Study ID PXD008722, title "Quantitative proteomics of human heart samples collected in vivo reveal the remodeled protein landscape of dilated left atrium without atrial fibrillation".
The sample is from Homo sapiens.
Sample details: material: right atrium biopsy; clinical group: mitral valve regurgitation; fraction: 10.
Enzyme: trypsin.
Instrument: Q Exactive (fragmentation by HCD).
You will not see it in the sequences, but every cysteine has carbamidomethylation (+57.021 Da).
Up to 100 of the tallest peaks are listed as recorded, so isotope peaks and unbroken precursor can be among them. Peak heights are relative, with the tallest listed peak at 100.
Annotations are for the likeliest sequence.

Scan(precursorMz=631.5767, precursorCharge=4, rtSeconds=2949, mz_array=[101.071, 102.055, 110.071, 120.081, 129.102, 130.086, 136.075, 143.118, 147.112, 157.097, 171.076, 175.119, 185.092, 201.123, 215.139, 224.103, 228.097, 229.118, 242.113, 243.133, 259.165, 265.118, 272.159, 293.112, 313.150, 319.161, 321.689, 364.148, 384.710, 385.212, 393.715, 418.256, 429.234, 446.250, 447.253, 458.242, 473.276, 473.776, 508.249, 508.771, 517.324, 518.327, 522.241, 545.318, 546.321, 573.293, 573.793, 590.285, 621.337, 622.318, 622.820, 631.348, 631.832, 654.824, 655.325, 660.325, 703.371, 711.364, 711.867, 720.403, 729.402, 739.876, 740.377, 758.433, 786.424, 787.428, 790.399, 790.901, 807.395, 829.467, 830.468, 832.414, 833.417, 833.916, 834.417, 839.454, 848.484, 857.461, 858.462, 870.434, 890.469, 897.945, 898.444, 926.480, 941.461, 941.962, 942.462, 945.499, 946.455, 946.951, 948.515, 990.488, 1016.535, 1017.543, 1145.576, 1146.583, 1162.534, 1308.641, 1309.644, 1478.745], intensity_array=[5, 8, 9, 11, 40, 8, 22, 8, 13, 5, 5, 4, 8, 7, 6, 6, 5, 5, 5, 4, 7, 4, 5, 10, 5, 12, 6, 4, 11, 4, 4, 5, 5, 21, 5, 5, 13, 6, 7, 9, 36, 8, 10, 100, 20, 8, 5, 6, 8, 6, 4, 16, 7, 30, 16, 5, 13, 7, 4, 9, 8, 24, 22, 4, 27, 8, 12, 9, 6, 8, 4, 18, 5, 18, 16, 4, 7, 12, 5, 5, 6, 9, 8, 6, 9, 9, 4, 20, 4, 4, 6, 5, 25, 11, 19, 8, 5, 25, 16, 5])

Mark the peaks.
147.112 -> y1+, 319.161 -> y3+, 590.285 -> y5+, 703.371 -> y6+, 832.414 -> y7+, 945.499 -> y8+, 1016.535 -> y9+, 508.771 -> y9++, 1145.576 -> y10+, 573.293 -> y10++, 1308.641 -> y11+, 654.824 -> y11++, 711.364 -> y12++, 1478.745 -> y13+, 739.876 -> y13++, 790.399 -> y14++, 833.916 -> y15++, 897.945 -> y17++, 941.461 -> y18++, 660.325 -> y19+++, 446.250 -> b4+, 545.318 -> b5+, 321.689 -> b6++, 729.402 -> b7+, 786.424 -> b8+, 393.715 -> b8++, 857.461 -> b9+, 429.234 -> b9++, 129.102 -> y1-H2O+, 130.086 -> y1-NH3+, 384.710 -> b8-H2O++, 839.454 -> b9-H2O+, 926.480 -> b10-H2O+, 418.256 -> a4+, 517.324 -> a5+, 758.433 -> a8+, 829.467 -> a9+, 157.097 -> internal PS-CO, 185.092 -> internal PS, 215.139 -> internal LE-CO, 224.103 -> internal PSG-H2O, 242.113 -> internal PSG, 243.133 -> internal LE, 265.118 -> internal YE-CO, 272.159 -> internal TGI, 293.112 -> internal YE, 313.150 -> internal PSGA, 364.148 -> internal YEA, 102.055 -> imm E, 120.081 -> imm F, 136.075 -> imm Y, 385.212 -> b8-H2O++ M+1, 447.253 -> b4+ M+1, 518.327 -> a5+ M+1, 546.321 -> b5+ M+1, 573.793 -> y10++ M+1, 655.325 -> y11++ M+1, 711.867 -> y12++ M+1, 740.377 -> y13++ M+1, 787.428 -> b8+ M+1, 790.901 -> y14++ M+1, 830.468 -> a9+ M+1, 833.417 -> y7+ M+1, 834.417 -> y15++ M+1, 858.462 -> b9+ M+1, 898.444 -> y17++ M+1, 941.962 -> y18++ M+1, 942.462 -> y18++ M+2, 1017.543 -> y9+ M+1, 1146.583 -> y10+ M+1, 1309.644 -> y11+ M+1

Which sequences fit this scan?
FRAAVPSGASTGIYEALELRDGDK
Certainty: 99%
Competing matches: none close